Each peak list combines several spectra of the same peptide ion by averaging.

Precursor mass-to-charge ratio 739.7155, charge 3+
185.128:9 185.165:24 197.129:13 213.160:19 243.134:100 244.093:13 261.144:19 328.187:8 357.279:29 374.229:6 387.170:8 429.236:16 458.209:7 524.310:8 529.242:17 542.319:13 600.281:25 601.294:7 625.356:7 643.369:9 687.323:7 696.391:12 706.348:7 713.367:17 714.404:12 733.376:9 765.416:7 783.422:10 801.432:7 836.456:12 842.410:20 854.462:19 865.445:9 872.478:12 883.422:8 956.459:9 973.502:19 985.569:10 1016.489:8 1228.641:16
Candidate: IVDTLTASALNEPSAM[Oxidation]AAALEL
Match confidence: 0.99
Molecular formula: C95H161N23O35S
Calculated monoisotopic mass: 2216.1246 Da
Protein: Malonyl CoA-acyl carrier protein transacylase (fabD, P0AAI9)
Position in protein: 288-309
Protein's organism: Escherichia coli
Order not shown by the fragments: I1-V2, N11-E12, P13-A19, E21-L22
Peak identities: 185.13: internal-AL; 185.17: a2; 213.16: b2; 243.13: y2-H2O; 244.09: internal-NE; 261.14: y2; 328.19: b3; 374.23: y3; 429.24: b4; 524.31: b5-H2O; 542.32: b5; 625.36: b6-H2O; 643.37: b6; 696.39: b7-H2O; 714.40: b7; 783.42: b8-H2O; 801.43: b8; 854.46: b9-H2O; 872.48: b9; 985.57: b10; 1228.64: b12

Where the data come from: The sample material stems from Escherichia coli. Precursors were fragmented using HCD.